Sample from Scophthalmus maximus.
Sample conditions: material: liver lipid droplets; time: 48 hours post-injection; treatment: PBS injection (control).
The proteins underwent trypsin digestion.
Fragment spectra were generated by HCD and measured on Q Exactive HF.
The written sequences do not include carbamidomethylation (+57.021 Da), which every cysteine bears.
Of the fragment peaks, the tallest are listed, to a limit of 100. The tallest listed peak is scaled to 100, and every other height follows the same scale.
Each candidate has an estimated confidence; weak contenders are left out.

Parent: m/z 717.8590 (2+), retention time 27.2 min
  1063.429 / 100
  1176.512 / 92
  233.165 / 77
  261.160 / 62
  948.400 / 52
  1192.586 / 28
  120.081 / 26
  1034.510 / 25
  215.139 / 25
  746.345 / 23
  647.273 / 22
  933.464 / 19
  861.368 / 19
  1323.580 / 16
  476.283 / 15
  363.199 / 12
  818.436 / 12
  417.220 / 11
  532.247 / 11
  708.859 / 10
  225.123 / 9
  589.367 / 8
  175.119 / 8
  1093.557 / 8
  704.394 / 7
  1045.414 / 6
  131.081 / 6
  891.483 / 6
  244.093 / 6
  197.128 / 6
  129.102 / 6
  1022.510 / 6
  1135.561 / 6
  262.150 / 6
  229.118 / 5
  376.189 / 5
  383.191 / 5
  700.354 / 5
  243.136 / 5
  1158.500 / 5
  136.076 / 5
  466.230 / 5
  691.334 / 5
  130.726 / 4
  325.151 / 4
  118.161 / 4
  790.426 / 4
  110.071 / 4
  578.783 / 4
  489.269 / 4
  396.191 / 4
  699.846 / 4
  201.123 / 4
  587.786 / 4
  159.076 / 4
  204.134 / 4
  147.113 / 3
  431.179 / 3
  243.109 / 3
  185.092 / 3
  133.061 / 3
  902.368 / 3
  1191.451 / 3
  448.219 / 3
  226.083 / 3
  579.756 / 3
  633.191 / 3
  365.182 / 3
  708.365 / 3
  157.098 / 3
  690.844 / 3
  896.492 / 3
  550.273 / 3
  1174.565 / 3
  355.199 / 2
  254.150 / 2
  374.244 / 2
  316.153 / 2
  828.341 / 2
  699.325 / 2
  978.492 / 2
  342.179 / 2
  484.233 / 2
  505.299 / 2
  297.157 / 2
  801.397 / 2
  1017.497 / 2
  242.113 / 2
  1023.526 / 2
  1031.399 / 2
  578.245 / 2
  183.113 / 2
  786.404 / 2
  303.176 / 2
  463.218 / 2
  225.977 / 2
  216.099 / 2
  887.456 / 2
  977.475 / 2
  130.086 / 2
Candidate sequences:
1. ELGTTDNDILTSR (firm, 99%)
Modifications: none
Elemental formula: C58H99N17O25
Share of listed intensity explained: 22%
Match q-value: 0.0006
Neutral mass: 1433.703 Da
Assigned peaks: 175.119 [y1]; 215.139 [a2]; 225.123 [b2-H2O]; 243.136 [b2]; 262.150 [y2]; 363.199 [y3]; 383.191 [b4-H2O]; 476.283 [y4]; 587.786 [y11-H2O++]; 589.367 [y5]; 704.394 [y6]; 708.859 [parent-H2O++]; 818.436 [y7]; 828.341 [b8-H2O]; 933.464 [y8]; 1034.510 [y9]; 1135.561 [y10]; 1174.565 [y11-H2O]; 1192.586 [y11]